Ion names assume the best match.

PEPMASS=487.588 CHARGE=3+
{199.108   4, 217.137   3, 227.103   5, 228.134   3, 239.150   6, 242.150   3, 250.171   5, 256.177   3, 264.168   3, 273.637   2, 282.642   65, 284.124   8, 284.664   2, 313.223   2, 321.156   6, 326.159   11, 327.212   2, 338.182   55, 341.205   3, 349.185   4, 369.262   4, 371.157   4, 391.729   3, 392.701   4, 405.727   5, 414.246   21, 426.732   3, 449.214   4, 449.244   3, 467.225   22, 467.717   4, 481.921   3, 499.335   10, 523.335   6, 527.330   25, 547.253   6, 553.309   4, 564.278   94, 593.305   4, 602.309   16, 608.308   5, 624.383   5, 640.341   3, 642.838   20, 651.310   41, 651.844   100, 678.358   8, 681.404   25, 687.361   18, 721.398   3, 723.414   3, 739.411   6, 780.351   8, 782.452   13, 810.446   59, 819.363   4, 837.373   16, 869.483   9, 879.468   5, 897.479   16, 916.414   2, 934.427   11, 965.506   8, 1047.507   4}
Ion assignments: 338.182 y2; 467.225 y3; 564.278 y4; 282.642 y4^2; 651.310 y5; 326.159 y5^2; 780.351 y6; 837.373 y7; 934.427 y8; 467.717 y8^2; 1047.507 y9; 602.309 y10^2; 651.844 y11^2; 687.361 y12^2; 414.246 b4; 527.330 b5; 264.168 b5^2; 624.383 b6; 681.404 b7; 341.205 b7^2; 810.446 b8; 405.727 b8^2; 897.479 b9; 449.244 b9^2; 321.156 y2-NH3; 449.214 y3-H2O; 547.253 y4-NH3; 273.637 y4-H2O^2; 819.363 y7-H2O; 916.414 y8-H2O; 593.305 y10-H2O^2; 642.838 y11-H2O^2; 678.358 y12-H2O^2; 879.468 b9-H2O; 499.335 a5; 782.452 a8; 869.483 a9; 199.108 PE-CO internal; 227.103 PE internal; 256.177 VR internal; 284.124 PGE internal; 327.212 AVR internal; 369.262 VRL internal; 371.157 PGES internal
Interpretation: SAVRLPGESPEYR 0.99
Formula: C63H101N19O21
Calculated monoisotopic mass: 1459.7419 Da
Matched intensity: 90%
Bonds covered: 11 of 12
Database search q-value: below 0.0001
Protein match: AMP-dependent synthetase/ligase domain-containing protein (CTHT_0028540, G0S7R4)
Position in protein: 61-73
Species: Chaetomium thermophilum
Neutral mass: 1459.742 Da

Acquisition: Organism(s): Thermochaetoides thermophila. Recorded for this sample: material: purified mitochondrial complex I. Digestion was done with trypsin. Instrument: Orbitrap Fusion Lumos; fragmentation: HCD.